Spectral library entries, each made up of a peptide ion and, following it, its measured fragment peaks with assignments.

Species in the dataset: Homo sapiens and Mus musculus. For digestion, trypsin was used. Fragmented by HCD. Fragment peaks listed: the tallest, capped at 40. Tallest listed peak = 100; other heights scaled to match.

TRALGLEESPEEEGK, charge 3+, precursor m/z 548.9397
110.07:10%, 129.10:22% y1-H2O
143.12:7%, 147.11:12% y1
199.07:8%, 199.11:6% internal PE-CO
204.13:21% y2, 227.10:13% internal PE
241.08:14% internal EE-H2O, 259.09:11% internal EE
292.70:22%, 333.18:11% y3
344.66:60% y6^2+, 356.15:9% internal PEE
388.18:12% y7^2+, 442.28:11% b4
444.21:10% y4-H2O, 462.22:19% y4
477.23:9%, 485.19:11% internal PEEE
499.30:60% b5, 584.39:28% a6
591.26:19% y5, 612.38:82% b6
670.30:6% y6-H2O, 688.31:100% y6
713.43:12% a7, 715.33:9%
741.43:73% b7, 755.34:9%
775.35:50% y7, 842.48:11%
870.47:41% b8, 886.38:15% y8-H2O
904.38:27% y8, 929.51:9%
957.50:12% b9, 997.40:7%
1015.42:9% y9-H2O, 1033.43:6% y9
Confidence: 0.99

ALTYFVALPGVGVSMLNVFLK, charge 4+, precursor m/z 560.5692
110.07:22%, 120.08:100% imm F
129.10:60% y1-H2O, 130.09:17% y1-NH3
136.08:32% imm Y, 147.11:42% y1
155.08:24% internal PG, 157.13:40% a2
159.09:13%, 173.13:16%
175.12:10%, 184.07:91%
185.13:21% b2, 199.18:18%
201.12:16%, 251.07:15%
254.15:11% internal PGV, 260.20:13% y2
311.17:14% internal PGVG, 382.25:11%
551.35:21%, 564.29:10%
620.38:21% y5, 621.83:12%
679.34:21%, 680.89:13% y13^2+
692.35:14%, 733.46:25% y6
742.42:10%, 766.41:13% b7
779.41:11%, 861.46:11%
864.51:11% y7, 891.46:10%
892.46:11%, 935.54:16%
936.52:11%, 937.53:11%
951.53:24% y8, 1107.62:15% y10
Confidence: 0.99